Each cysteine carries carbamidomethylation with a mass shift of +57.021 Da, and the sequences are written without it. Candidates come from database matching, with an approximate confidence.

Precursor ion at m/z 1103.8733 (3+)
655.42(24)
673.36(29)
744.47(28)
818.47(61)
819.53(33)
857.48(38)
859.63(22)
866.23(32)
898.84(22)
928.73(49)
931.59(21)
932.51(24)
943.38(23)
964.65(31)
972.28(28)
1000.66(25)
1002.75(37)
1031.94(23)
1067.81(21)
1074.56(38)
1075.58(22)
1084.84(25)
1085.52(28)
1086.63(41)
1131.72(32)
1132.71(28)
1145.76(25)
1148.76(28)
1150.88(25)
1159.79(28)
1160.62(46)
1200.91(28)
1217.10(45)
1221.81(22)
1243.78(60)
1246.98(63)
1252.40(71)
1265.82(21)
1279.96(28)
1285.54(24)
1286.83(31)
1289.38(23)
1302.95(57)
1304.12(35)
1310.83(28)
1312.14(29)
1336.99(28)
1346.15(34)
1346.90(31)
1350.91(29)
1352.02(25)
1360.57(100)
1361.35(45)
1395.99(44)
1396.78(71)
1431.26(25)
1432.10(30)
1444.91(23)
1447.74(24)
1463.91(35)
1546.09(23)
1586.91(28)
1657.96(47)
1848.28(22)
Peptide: FADNAADTADIGFDAQLKVVDEAINQVSSQR picked at isotope +1 - 40% or FADNAADTADIGFDAQ(deam)LKVVDEAINQVSSQR - 40% or something unlisted - 20%
Neutral mass: 3308.598 Da (M+1 peak)
Fragment annotation for the leading candidate: {"818.47": "y7", "819.53": "y7+i", "859.63": "b9-H2O", "898.84": "y16-H2O(2+)", "931.59": "y8", "943.38": "y17(2+)", "1000.66": "y18(2+)", "1002.75": "y9", "1074.56": "y19(2+)", "1131.72": "y10", "1132.71": "y10+i", "1217.10": "y22(2+)", "1252.40": "y23(2+)", "1302.95": "y24(2+)", "1346.15": "y12", "1360.57": "y25(2+)", "1395.99": "y26(2+)", "1431.26": "y27(2+)", "1444.91": "y13", "1546.09": "y29(2+)"}

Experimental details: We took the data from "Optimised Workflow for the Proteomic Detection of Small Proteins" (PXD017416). Species: Bacillus subtilis subsp. subtilis str. 168. The sample: strain: 168 trp+; material: cells (intracellular proteins); extract: Arg-C digest; method: LTQ Orbitrap Elite, CID. The data were collected using CID fragmentation. MS2 resolution: low (0.5 m/z tolerance).